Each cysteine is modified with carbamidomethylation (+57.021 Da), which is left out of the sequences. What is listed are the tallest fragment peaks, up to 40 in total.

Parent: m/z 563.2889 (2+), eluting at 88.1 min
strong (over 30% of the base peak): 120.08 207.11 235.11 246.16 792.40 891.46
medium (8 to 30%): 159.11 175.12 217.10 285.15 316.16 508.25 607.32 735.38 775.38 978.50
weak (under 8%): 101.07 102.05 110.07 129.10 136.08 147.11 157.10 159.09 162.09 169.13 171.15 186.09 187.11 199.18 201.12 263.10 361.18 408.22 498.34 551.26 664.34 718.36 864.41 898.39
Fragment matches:
175.12 → y_1
246.16 → y_2
361.18 → y_3
508.25 → y_4
607.32 → y_5
735.38 → y_6
792.40 → y_7
891.46 → y_8
978.50 → y_9
235.11 → b_2
775.38 → y_7-NH3
217.10 → b_2-H2O
316.16 → b_3-H2O
207.11 → a_2
129.10 → internal VG-CO
157.10 → internal VG
159.11 → internal SV-CO
186.09 → internal GQ
187.11 → internal SV
263.10 → internal FD
285.15 → internal VGQ
101.07 → Q immonium
120.08 → F immonium
Matches:
- FSVGQVFDAR	99%
PTMs: none
Chemical formula: C51H76N14O15
Precursor error: +1.6 ppm
Explained intensity: 88%
Cleavages seen: 9 of 9
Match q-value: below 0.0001

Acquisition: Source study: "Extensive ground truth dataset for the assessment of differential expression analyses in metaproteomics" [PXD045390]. Enzyme used for proteolysis: trypsin. The instrument was Orbitrap Exploris 480, and the fragmentation method was HCD.